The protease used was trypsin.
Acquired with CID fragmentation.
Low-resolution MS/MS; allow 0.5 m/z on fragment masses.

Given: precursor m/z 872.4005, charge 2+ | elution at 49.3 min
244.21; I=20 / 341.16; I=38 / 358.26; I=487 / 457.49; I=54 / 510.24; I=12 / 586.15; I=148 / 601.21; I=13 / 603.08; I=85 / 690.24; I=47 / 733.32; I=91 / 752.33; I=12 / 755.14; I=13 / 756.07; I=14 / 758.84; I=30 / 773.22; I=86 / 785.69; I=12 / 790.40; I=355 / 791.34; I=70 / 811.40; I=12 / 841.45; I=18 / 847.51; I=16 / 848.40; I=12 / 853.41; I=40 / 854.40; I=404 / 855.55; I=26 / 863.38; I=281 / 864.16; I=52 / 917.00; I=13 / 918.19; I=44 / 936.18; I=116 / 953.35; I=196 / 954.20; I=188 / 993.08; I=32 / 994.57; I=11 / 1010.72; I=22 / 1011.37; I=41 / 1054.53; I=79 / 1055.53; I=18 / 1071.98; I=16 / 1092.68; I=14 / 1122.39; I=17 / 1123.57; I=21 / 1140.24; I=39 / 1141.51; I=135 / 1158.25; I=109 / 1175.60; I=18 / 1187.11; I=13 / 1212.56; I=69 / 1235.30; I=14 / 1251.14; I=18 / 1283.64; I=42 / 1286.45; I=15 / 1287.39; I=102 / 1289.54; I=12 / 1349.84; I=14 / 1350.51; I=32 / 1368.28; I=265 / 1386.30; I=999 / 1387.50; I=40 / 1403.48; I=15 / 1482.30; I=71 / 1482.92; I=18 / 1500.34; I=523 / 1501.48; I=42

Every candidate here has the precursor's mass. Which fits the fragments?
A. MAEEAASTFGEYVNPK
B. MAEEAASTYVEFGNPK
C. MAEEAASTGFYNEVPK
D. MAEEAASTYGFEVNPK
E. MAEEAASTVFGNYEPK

D (MAEEAASTYGFEVNPK). How many b and y ions does each candidate match? 14 for A, 14 for B, 13 for C, 19 for D and 11 for E.

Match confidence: 99%
Annotation:
1386.30,b13
1500.34,b14
358.26,y3
790.40,y7
863.38,precursor-H2O 2+
1368.28,b13-H2O
953.35,y8
586.15,y5
1141.51,y10
936.18,b9-H2O or y8-NH3
1158.25,b11
1287.39,b12
733.32,y6
773.22,b8-H2O or y7-NH3
603.08,b6
1054.53,y9
1212.56,y11
690.24,b7
1283.64,y12
1501.48,b14 13C
1011.37,b10
1140.24,b11-H2O
341.16,y3-NH3
1123.57,y10-H2O
1055.53,y9 13C